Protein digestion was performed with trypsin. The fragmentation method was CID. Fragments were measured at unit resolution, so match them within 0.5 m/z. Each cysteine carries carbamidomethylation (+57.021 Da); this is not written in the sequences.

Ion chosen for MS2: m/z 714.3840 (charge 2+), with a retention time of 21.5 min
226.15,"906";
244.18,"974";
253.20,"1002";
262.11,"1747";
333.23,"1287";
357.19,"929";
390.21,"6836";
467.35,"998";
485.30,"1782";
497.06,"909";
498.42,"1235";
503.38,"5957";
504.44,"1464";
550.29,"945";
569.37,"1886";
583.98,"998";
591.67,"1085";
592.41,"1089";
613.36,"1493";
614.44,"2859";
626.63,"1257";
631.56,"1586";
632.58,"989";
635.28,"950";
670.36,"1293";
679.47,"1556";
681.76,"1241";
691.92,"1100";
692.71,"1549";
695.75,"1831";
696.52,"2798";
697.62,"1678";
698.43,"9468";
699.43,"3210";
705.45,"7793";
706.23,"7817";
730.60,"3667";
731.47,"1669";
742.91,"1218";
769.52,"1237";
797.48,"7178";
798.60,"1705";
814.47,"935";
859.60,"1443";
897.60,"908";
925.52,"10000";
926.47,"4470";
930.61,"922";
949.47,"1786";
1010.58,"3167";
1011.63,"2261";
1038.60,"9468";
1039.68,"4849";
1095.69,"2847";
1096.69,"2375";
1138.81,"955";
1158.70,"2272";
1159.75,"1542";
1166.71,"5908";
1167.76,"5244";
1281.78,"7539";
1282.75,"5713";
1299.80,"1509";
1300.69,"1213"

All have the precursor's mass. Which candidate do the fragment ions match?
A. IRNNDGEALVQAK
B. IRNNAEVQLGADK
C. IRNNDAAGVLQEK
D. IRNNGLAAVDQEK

Answer: B

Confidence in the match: very high
Peak assignments:
- 244.18: y2-18
- 253.20: b2-17
- 262.11: y2
- 333.23: y3
- 390.21: y4
- 485.30: y5-18
- 498.42: b4
- 503.38: y5
- 504.44: y5 M+1
- 569.37: b5
- 613.36: y6-18
- 631.56: y6
- 698.43: b6
- 699.43: b6 M+1
- 705.45: precursor-18^2
- 730.60: y7
- 731.47: y7 M+1
- 769.52: a7
- 797.48: b7
- 798.60: b7 M+1
- 859.60: y8
- 897.60: a8
- 925.52: b8
- 926.47: b8 M+1
- 930.61: y9
- 1038.60: b9
- 1039.68: b9 M+1
- 1095.69: b10
- 1096.69: b10 M+1
- 1158.70: y11
- 1159.75: y11 M+1
- 1166.71: b11
- 1167.76: b11 M+1
- 1281.78: b12
- 1282.75: b12 M+1